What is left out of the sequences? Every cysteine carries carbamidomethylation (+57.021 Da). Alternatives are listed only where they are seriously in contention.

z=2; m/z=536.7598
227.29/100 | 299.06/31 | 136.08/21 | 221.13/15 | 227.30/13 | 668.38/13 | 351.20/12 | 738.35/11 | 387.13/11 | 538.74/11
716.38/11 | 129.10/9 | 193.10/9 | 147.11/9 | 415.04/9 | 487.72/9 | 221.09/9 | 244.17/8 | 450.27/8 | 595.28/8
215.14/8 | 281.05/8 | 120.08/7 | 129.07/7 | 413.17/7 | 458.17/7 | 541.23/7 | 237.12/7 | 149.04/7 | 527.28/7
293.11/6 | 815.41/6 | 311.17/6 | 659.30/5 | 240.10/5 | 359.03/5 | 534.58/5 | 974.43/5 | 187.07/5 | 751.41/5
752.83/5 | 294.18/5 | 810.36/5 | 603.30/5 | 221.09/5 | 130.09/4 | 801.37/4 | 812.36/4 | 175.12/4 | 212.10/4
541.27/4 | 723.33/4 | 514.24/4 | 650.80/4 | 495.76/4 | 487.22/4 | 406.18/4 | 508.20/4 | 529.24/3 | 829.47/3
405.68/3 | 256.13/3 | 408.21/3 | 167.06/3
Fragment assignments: {"147.11": "y1+ +K", "294.18": "y2+ +F", "351.20": "y3+ +G", "450.27": "y4+ +V", "668.38": "y6+ +AF", "815.41": "y7+ +M[Oxidation]", "408.21": "y7++", "129.10": "y1-H2O+", "130.09": "y1-NH3+", "751.41": "y7-CH4SO+", "240.10": "b2-H2O+", "387.13": "b3-H2O+", "458.17": "b4-H2O+", "120.08": "immonium F"}
ID: EQM[Oxidation]AFVGFK (almost certain)
Modifications: oxidation on M3
Calculated monoisotopic mass: 1071.5059 Da
Precursor error: -0.8 ppm
Explained intensity: 19%
Bonds covered: 6 of 8
Protein match: Cell migration-inducing and hyaluronan-binding protein (CEMIP, Q8WUJ3)
Protein positions: 1320-1328
Taxon: Homo sapiens
Measured neutral mass: 1071.505 Da

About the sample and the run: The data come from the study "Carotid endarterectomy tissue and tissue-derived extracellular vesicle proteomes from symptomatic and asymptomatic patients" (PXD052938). Species of origin: Homo sapiens. Carotid endarterectomy specimens from symptomatic and asymptomatic patients were dissected into the maximally diseased plaque zone and adjacent marginal zones. Extracellular vesicles were isolated from each region and profiled by label-free proteomics alongside a subset of intact tissues. The aim is to see how the plaque vesicle proteome differs by symptom status and tissue region. Peptides were generated by digestion with trypsin. Spectra were acquired by HCD fragmentation; the instrument was Orbitrap Exploris 480.